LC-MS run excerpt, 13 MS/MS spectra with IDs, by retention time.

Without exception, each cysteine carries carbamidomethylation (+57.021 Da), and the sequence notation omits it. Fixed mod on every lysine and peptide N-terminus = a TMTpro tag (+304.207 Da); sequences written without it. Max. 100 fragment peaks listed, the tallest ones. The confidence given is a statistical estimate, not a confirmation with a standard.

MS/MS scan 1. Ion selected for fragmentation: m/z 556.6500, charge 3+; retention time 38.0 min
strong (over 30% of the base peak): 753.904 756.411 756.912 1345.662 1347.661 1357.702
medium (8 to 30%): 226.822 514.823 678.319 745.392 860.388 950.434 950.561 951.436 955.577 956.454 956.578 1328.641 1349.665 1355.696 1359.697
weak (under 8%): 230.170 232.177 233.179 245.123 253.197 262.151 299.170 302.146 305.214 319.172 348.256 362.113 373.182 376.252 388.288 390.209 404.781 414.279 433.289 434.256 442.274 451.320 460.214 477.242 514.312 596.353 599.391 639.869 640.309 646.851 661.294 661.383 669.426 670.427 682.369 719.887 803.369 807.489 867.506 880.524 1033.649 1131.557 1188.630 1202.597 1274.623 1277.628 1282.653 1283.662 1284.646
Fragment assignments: 245.123 (y2-NH3), 262.151 (y2), 302.146 (y3-NH3), 305.214 (intact tag), 319.172 (y3), 348.256 (a1), 373.182 (y4-NH3), 376.252 (b1), 390.209 (y4), 404.781 (b2^2), 433.289 (b3^2), 460.214 (y5-NH3), 477.242 (y5), 514.823 (b4^2), 596.353 (b5^2), 639.869 (b6^2), 640.309 (y6), 646.851 (y9^2), 803.369 (y7), 860.388 (y8)
Possible peptides:
- AKGYYSAGSR	strong, 90%
Calculated mass: 1666.9288 Da | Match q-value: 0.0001 | Source protein: Large ribosomal subunit protein bL20 (rplT, Q6MMK3)

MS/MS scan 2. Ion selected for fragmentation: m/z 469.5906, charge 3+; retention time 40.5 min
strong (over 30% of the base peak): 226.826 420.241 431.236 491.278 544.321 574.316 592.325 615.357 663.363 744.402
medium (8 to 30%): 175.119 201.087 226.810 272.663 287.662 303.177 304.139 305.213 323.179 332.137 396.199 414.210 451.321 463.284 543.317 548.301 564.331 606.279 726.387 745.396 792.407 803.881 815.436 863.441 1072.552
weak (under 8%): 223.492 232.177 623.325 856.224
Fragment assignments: 175.119 (y1), 201.087 (internal-AE), 272.663 (y4^2), 303.177 (y2), 305.213 (intact tag), 414.210 (y3-NH3), 420.241 (b1), 431.236 (y3), 463.284 (a2), 491.278 (b2), 544.321 (y4), 564.331 (a3), 574.316 (b3-H2O), 592.325 (b3), 615.357 (y5), 663.363 (b4), 726.387 (y6-H2O), 744.402 (y6), 792.407 (b5), 815.436 (y7), 863.441 (b6)
Possible peptides:
- DATAEALQQR	very strong, 99%
Calculated mass: 1405.7486 Da | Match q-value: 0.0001 | Source protein: Uncharacterized protein (Bd3345, Q6MI31)

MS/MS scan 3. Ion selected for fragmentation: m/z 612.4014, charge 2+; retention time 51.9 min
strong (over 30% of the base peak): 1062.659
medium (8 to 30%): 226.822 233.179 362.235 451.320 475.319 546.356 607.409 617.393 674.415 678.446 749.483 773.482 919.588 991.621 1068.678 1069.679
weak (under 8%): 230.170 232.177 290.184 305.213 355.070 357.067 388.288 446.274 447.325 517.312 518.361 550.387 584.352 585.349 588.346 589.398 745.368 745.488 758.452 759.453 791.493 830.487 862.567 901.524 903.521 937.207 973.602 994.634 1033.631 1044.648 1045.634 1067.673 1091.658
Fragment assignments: 305.213 (intact tag), 362.235 (b1), 447.325 (a2), 451.320 (y1), 475.319 (b2), 518.361 (a3), 546.356 (b3), 550.387 (y2), 589.398 (y3-H2O), 607.409 (y3), 617.393 (b4), 674.415 (b5), 678.446 (y4), 745.488 (a6), 749.483 (y5), 773.482 (b6), 862.567 (y6)
Possible peptides:
- GLAAGVK	very strong, 99%
Calculated mass: 1222.7895 Da | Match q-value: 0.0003 | Source protein: Glycine zipper 2TM domain-containing protein (Bd1047, Q6MP21)

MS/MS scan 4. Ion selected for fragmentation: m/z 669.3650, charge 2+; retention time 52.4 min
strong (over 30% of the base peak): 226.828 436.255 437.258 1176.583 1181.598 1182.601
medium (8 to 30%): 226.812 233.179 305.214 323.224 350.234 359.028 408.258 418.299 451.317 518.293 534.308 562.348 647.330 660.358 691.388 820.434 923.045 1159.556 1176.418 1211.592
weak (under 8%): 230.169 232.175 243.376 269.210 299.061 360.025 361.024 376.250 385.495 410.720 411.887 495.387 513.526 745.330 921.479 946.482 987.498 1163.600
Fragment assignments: 305.214 (intact tag), 518.293 (y4), 562.348 (b3), 647.330 (y5), 660.358 (precursor-H2O^2), 691.388 (b4), 820.434 (b5), 921.479 (b6), 946.482 (y8), 1163.600 (b8)
Possible peptides:
- SGLEETLER	strong, 90%
Calculated mass: 1336.7159 Da | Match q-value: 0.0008 | Source protein: Penicillin-binding protein (Bd2460, Q6MKD9)

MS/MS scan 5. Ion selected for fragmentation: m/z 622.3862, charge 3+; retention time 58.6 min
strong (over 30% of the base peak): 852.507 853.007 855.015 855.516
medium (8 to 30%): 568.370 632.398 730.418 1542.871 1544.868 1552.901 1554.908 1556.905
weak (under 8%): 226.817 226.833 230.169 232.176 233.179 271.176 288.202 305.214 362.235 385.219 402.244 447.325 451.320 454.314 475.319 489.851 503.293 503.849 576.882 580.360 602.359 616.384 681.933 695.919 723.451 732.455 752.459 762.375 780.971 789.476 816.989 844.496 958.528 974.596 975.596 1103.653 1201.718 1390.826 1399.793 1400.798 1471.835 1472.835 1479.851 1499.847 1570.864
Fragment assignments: 271.176 (y2-NH3), 288.202 (y2), 305.214 (intact tag), 362.235 (b1), 385.219 (y3-NH3), 402.244 (y3), 447.325 (a2), 454.314 (b3^2), 475.319 (b2), 503.293 (y4), 503.849 (b4^2), 568.370 (b5^2), 602.359 (y5), 616.384 (precursor-H2O^3), 632.398 (b6^2), 681.933 (b7^2), 695.919 (y9^2), 723.451 (b8-H2O^2), 730.418 (y6), 732.455 (b8^2), 752.459 (y10^2), 780.971 (b9-NH3^2), 789.476 (b9^2), 958.528 (y8), 1390.826 (y9)
Possible peptides:
- GIKVEQVTNLR	very strong, 99%
Calculated mass: 1864.1391 Da | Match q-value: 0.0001 | Source protein: Large ribosomal subunit protein uL10 (rplJ, Q6MJ05)

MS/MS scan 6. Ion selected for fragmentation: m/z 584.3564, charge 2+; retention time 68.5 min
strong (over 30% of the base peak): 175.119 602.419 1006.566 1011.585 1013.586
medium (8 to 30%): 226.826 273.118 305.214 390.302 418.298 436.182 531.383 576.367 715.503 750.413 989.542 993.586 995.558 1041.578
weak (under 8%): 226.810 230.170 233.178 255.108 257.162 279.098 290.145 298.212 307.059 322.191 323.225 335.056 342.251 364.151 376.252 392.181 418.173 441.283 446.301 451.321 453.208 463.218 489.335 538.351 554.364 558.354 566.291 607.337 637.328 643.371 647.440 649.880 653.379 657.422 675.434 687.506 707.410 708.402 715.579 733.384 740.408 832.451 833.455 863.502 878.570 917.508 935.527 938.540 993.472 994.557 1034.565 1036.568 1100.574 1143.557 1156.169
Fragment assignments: 175.119 (y1), 273.118 (y2-NH3), 290.145 (y2), 298.212 (internal-IAI), 305.214 (intact tag), 390.302 (a1), 392.181 (internal-IYD), 418.298 (b1), 436.182 (y3-NH3), 453.208 (y3), 463.218 (internal-AIYD), 531.383 (b2), 566.291 (y4), 602.419 (b3), 637.328 (y5), 687.506 (a4), 715.503 (b4), 733.384 (y6-NH3), 750.413 (y6), 878.570 (b5), 993.586 (b6)
Possible peptides:
- IIAIYDR	very strong, 99%
Calculated mass: 1166.6984 Da | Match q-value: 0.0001 | Source protein: Uncharacterized protein (Bd3269, Q6MI98)

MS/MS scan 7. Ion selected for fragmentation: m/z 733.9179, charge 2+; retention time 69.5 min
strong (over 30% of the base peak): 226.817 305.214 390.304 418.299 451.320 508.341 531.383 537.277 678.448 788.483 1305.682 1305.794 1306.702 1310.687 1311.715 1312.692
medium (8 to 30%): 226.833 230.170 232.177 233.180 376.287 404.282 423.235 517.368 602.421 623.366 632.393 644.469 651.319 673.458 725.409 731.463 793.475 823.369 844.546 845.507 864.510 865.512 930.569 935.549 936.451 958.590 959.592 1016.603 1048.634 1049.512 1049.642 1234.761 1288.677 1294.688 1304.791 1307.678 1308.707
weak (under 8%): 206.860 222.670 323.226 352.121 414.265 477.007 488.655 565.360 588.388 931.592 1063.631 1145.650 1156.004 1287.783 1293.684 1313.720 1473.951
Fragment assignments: 305.214 (intact tag), 390.304 (a1), 418.299 (b1), 423.235 (y3), 531.383 (b2), 537.277 (y4), 644.469 (b3), 651.319 (y5), 725.409 (precursor-NH3^2), 823.369 (y7), 936.451 (y8), 1145.650 (b8)
Possible peptides:
- LIIGDNNTFR	very strong, 99%
Calculated mass: 1465.8214 Da | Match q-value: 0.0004 | Source protein: Acyl-[acyl-carrier-protein]--UDP-N-acetylglucosamine O-acyltransferase (AZI86_12270, A0A150WMM1)

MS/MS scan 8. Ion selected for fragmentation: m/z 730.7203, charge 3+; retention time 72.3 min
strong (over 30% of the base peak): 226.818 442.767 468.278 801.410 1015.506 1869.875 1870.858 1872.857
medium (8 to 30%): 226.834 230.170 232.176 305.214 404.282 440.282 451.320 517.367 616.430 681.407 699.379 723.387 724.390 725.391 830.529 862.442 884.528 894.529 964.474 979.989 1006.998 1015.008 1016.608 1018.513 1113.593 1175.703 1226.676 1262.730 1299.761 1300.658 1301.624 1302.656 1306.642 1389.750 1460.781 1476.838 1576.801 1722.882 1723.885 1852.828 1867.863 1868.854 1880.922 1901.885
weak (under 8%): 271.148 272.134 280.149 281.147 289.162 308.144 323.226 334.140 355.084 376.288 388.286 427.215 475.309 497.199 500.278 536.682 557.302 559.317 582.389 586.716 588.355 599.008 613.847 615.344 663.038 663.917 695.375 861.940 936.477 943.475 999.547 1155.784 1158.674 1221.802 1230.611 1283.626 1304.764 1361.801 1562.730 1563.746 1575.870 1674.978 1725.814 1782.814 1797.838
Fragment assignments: 272.134 (y2-NH3), 289.162 (y2), 305.214 (intact tag), 334.140 (internal-FDA), 440.282 (a1), 442.767 (y4^2), 468.278 (b1), 500.278 (y5^2), 557.302 (y6^2), 613.847 (y7^2), 615.344 (b2), 695.375 (y8^2), 801.410 (b4), 861.940 (y11^2), 862.442 (y11^2 13C), 884.528 (y4), 936.477 (a5), 964.474 (b5), 999.547 (y5), 1113.593 (y6), 1226.676 (y7), 1306.642 (b8), 1389.750 (y8), 1460.781 (y9), 1722.882 (y11), 1723.885 (y11 13C)
Possible peptides:
- YFDAYLNDYKNR	very strong, 99%
Calculated mass: 2189.1402 Da | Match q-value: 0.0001 | Source protein: Protein translocase subunit SecD (secD, Q6MKZ2)
Probably mixed in: VLVVDVSPETQLKR, 3+, precursor 731.11. Ions: 517.367 (b2), 830.529 (b5), 1175.703 (y7), 1262.730 (y8), 1361.801 (y9), 1476.838 (y10), 1674.978 (y12)

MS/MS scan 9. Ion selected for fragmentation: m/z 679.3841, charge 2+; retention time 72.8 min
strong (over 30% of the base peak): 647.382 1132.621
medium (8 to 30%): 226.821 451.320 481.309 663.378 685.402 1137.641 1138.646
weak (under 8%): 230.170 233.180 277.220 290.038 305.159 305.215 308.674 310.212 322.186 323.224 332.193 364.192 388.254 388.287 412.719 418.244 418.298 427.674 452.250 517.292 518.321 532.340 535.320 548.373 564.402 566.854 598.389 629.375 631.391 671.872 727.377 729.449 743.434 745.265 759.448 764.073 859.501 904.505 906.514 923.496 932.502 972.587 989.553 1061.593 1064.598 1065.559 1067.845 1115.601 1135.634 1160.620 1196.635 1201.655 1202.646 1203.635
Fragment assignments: 305.159 (y2-NH3), 305.215 (intact tag), 322.186 (y2), 418.244 (y3-NH3), 452.250 (b1), 535.320 (b2-CH4SO), 631.391 (y5), 647.382 (precursor-CH4SO^2), 663.378 (b3-CH4SO), 727.377 (b3), 759.448 (y6), 859.501 (b5-CH4SO), 906.514 (y7), 923.496 (b5), 972.587 (b6-CH4SO)
Possible peptides:
- M[Oxidation]FQPVIFR	strong, 90%
Calculated mass: 1356.7549 Da | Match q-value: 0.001 | Source protein: Pmm protein (pmm, Q6MRQ8)

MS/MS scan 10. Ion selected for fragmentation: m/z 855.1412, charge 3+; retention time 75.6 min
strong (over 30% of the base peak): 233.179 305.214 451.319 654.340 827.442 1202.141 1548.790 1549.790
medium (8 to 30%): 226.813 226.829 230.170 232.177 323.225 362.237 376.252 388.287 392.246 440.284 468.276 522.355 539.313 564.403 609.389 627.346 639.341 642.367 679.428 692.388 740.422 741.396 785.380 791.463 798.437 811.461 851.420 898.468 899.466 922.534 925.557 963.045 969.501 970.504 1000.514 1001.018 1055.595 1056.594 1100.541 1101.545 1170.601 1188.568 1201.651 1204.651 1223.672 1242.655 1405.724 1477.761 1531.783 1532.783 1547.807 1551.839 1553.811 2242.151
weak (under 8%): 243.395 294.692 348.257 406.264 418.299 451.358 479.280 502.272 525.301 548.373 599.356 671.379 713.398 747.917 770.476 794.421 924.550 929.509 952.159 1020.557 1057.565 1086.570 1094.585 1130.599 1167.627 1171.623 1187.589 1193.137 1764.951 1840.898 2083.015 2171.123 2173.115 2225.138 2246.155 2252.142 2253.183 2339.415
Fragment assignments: 305.214 (intact tag), 362.237 (b1), 451.319 (y1), 525.301 (b2), 564.403 (y2), 639.341 (b3), 642.367 (b6^2), 679.428 (y3), 747.917 (b9^2), 851.420 (b5), 922.534 (y5), 963.045 (y12^2), 1000.514 (b13^2), 1001.018 (b13^2 13C), 1223.672 (y8)
Possible peptides:
- GYNPDKGPGFGWDLK	very strong, 99%
Calculated mass: 2562.4052 Da | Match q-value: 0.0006 | Source protein: Putative membrane protein (Bd0152, Q6MRD6)
Probably mixed in: YADMLAMSAK, 2+, precursor 854.96. Ions: 522.355 (y2), 539.313 (b2), 609.389 (y3), 654.340 (b3), 785.380 (b4), 898.468 (b5), 924.550 (y6), 969.501 (b6), 1055.595 (y7), 1100.541 (b7)

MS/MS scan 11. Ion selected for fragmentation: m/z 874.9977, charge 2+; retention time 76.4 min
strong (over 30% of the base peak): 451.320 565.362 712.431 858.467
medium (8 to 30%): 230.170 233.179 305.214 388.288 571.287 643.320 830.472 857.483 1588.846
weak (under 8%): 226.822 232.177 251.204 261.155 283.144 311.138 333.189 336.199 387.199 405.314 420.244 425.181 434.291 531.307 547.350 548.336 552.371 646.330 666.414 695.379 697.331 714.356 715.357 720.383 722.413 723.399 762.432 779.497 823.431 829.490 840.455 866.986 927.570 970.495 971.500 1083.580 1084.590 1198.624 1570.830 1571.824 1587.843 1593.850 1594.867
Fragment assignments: 305.214 (intact tag), 420.244 (b1), 434.291 (y1-NH3), 451.320 (y1), 552.371 (y2), 666.414 (y3), 695.379 (b3), 779.497 (y4), 823.431 (b4), 970.495 (b5), 971.500 (b5 13C), 1083.580 (b6), 1084.590 (b6 13C)
Possible peptides:
- DFQQFLNTK	very strong, 99%
Calculated mass: 1747.9754 Da | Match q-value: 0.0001 | Source protein: VWFA domain-containing protein (Bd2368, Q6MKM0)

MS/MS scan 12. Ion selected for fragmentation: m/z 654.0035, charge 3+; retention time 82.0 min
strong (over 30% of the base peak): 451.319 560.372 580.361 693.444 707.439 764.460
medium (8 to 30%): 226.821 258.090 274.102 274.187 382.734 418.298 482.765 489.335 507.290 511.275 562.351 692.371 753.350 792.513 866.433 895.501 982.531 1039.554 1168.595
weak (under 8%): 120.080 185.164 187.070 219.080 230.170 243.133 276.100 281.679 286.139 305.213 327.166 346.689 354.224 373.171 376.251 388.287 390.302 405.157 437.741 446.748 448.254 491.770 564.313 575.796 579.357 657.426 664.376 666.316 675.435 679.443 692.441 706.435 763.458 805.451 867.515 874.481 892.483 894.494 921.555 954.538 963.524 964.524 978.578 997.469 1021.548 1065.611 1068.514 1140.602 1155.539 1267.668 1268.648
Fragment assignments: 274.187 (y2), 305.213 (intact tag), 376.251 (b1), 507.290 (b2), 564.313 (b3), 664.376 (a4), 666.316 (y5), 692.371 (b4), 753.350 (y6), 805.451 (b5), 866.433 (y7), 874.481 (b6-H2O), 892.483 (b6), 963.524 (b7), 964.524 (b7 13C), 997.469 (y8), 1068.514 (y9), 1155.539 (y10)
Possible peptides:
- AMGQISAMLSYNDVR	strong, 90%
Calculated mass: 1958.9879 Da | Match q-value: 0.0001 | Source protein: Branched-chain amino acid transport system substrate-binding protein (livJ, Q6MGQ1)
Probably mixed in: LAAFGMSGEVIEK, 3+, precursor 654.04. Ions: 451.319 (y1), 489.335 (b2), 560.372 (b3), 580.361 (y2), 693.444 (y3), 707.439 (b4), 764.460 (b5), 792.513 (y4), 895.501 (b6), 921.555 (y5), 978.578 (y6), 982.531 (b7), 1039.554 (b8), 1065.611 (y7), 1168.595 (b9), 1267.668 (b10)

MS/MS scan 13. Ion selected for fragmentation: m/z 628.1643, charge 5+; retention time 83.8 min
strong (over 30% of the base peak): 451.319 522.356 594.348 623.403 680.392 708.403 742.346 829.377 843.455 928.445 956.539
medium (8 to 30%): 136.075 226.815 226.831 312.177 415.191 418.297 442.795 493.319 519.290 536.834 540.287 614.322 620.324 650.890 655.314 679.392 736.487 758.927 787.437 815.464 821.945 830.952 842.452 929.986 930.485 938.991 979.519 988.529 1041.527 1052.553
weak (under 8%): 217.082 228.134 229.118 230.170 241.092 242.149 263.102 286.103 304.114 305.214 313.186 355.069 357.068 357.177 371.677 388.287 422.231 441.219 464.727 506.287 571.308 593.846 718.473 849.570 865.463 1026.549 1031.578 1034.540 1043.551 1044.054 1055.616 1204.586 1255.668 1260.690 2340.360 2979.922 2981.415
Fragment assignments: 217.082 (internal-DT), 228.134 (internal-VQ), 229.118 (internal-DL), 242.149 (internal-QI), 286.103 (internal-TSD-H2O), 304.114 (internal-TSD), 305.214 (intact tag), 313.186 (internal-QIA), 357.177 (internal-EVQ), 442.795 (b2^2), 451.319 (y1), 493.319 (b3^2), 522.356 (y2), 536.834 (b4^2), 594.348 (b5^2), 623.403 (y3), 650.890 (b6^2), 708.403 (b7^2), 718.473 (y4-H2O), 736.487 (y4), 758.927 (b8^2), 787.437 (b9^2), 821.945 (b10-H2O^2), 830.952 (b10^2), 849.570 (y5), 865.463 (b11-H2O^2), 929.986 (b12-H2O^2), 930.485 (b12-NH3^2), 938.991 (b12^2), 979.519 (b13-H2O^2), 988.529 (b13^2), 1043.551 (b14-H2O^2), 1044.054 (b14-H2O^2 13C), 1052.553 (b14^2)
Possible peptides:
- FKTSDLDTGSSEVQIALLTAK	very strong, 99%
Calculated mass: 3135.7849 Da | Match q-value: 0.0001 | Source protein: Small ribosomal subunit protein uS15 (rpsO, Q6MMS3)
Probably mixed in: IFDYLVSSDVEHR, 3+, precursor 628.67. Ions: 312.177 (y2), 441.219 (y3), 540.287 (y4), 655.314 (y5), 680.392 (b3), 742.346 (y6), 829.377 (y7), 843.455 (b4), 928.445 (y8), 956.539 (b5), 1041.527 (y9), 1204.586 (y10)

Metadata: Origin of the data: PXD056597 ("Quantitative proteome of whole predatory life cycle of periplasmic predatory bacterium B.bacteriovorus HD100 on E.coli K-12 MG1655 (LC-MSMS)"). The analysed material came from Bdellovibrio bacteriovorus HD100. The study measures the proteome of the predatory bacterium Bdellovibrio bacteriovorus HD100 across its whole predatory life cycle on Escherichia coli K-12 MG1655 prey, sampling from 15 min to 7 h after mixing, plus attack-phase predator and prey-only controls. Each biological replicate (five in total) was TMTpro 18-plex labelled with a pooled reference, then fractionated at high pH before LC-MS/MS. Recorded for this sample: strain: HD100 and K-12 MG1655; material: cell pellet; genotype: wild type; medium: Ca/HEPES buffer. Peptides were generated by digestion with trypsin. Data were collected on Orbitrap Fusion Lumos.